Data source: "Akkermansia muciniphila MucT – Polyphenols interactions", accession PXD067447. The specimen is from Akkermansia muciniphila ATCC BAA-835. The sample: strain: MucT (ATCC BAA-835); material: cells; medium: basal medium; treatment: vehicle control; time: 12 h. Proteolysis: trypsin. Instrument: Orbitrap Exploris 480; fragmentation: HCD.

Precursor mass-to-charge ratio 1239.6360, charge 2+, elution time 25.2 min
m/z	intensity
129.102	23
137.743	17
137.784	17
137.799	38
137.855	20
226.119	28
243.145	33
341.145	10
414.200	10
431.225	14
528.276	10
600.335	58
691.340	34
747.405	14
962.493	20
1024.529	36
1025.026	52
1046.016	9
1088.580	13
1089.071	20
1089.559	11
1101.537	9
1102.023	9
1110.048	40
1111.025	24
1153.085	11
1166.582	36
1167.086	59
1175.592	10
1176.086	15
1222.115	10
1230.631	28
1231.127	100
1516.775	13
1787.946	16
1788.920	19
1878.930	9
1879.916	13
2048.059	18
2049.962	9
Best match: STNKPYPSGTVLRDTNFPNEIK
Reliability: 90%
PTMs: none; Chemical formula: C109H172N30O36; Monoisotopic mass: 2477.2551 Da; Mass error: +1.0 ppm; Share of listed intensity explained: 70%; Bond coverage: 9 of 21; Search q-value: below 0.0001; Organism: Akkermansia muciniphila; Observed mass: 2477.257 Da; Residues the ladder does not order: S1-N3, P7-D14, T15-N16, P18-E20
Peaks accounted for:
mz,ion
129.102,y1-H2O
243.145,int. NK
341.145,int. PNE
414.200,b4-NH3
431.225,b4
528.276,b5
600.335,y5
691.340,b6
747.405,y6
962.493,y8
1024.529,y18++
1025.026,y18++ isotope
1088.580,y19++
1101.537,b20-NH3++
1110.048,b20++
1166.582,b21++
1167.086,b21++ isotope
1230.631,prec-H2O++
1231.127,prec-NH3++
1516.775,b14
1787.946,y16
1878.930,b17
2048.059,y18